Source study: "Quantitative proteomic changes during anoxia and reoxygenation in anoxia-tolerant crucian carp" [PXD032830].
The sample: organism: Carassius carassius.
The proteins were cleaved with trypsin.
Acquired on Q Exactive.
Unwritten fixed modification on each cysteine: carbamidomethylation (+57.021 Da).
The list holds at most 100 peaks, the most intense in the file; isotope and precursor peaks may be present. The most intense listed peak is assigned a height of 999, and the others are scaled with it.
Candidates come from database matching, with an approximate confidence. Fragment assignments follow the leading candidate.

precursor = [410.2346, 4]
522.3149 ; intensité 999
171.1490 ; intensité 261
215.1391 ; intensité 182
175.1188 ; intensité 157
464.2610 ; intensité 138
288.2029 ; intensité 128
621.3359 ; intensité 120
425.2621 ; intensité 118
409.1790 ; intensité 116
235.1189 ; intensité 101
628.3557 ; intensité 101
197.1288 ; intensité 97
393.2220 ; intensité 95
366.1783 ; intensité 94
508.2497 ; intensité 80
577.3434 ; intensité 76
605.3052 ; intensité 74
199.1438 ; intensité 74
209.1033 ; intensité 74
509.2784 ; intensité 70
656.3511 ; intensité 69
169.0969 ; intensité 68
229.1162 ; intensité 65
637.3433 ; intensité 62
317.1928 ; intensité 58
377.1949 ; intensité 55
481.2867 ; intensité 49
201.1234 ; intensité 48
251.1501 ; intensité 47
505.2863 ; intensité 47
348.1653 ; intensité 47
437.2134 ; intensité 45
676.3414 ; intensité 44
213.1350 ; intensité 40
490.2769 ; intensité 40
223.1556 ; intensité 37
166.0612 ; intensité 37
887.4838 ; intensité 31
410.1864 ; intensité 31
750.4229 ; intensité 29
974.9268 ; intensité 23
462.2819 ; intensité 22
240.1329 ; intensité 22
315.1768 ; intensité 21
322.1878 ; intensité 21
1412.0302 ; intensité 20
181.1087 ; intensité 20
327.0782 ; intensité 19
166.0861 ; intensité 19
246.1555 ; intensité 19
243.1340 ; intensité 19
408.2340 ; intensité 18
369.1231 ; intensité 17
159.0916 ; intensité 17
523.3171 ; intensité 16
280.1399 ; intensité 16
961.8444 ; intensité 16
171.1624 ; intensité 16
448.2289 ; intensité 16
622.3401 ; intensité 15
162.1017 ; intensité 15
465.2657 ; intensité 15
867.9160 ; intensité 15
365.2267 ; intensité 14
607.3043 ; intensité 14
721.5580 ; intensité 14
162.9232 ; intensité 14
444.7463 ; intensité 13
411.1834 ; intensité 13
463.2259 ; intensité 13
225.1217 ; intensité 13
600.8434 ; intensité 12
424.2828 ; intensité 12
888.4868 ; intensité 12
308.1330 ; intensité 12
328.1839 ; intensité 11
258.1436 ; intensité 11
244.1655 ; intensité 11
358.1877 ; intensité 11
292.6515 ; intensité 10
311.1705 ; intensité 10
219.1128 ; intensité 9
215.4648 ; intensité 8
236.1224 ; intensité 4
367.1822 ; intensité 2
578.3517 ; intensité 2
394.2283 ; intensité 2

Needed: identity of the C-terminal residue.
Arginine, written R.

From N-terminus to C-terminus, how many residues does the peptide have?
15 residues in total.

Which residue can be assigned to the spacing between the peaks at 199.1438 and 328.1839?
The peaks are 129.0401 apart, matching glutamate (E) with residue mass 129.0426.

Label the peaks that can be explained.
169.10 (int AP); 171.15 (a2); 175.12 (y1); 181.11 (int AH-CO); 199.14 (b2); 201.12 (int VE-CO); 209.10 (int AH); 213.14 (y3 2+); 215.14 (int EI-CO); 223.16 (int HL-CO); 225.12 (int EI-H2O); 229.12 (int VE); 235.12 (int PH); 236.12 (int PH 13C); 240.13 (int APA); 243.13 (int EI); 251.15 (int HL); 280.14 (int AAH); 288.20 (y2); 311.17 (int APAA); 322.19 (int AHL); 328.18 (b3); 366.18 (int HLD); 367.18 (int HLD 13C); 377.19 (int PAAH); 393.22 (int AAHL); 394.23 (int AAHL 13C); 408.23 (y3-NH3); 425.26 (y3); 437.21 (int AHLD); 444.75 (b9 2+); 463.23 (int HLDP); 490.28 (int PAAHL); 505.29 (y4-NH3); 522.31 (y4); 523.32 (y4 13C); 605.31 (int PAAHLD); 637.34 (y5); 750.42 (y6); 887.48 (y7); 888.49 (y7 13C)

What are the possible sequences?
VVEIAPAAHLDPHLR
Chance of being right: 99%

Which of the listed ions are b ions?
b2, b3 and b9.

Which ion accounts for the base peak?
The annotation at m/z 522.3149 is y4, which stands for the last 4 residues (PHLR), charge 1+.

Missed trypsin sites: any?
No.

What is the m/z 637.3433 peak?
m/z: 637.3433 | Ion: y5 | Description: the last 5 residues (DPHLR), charge 1+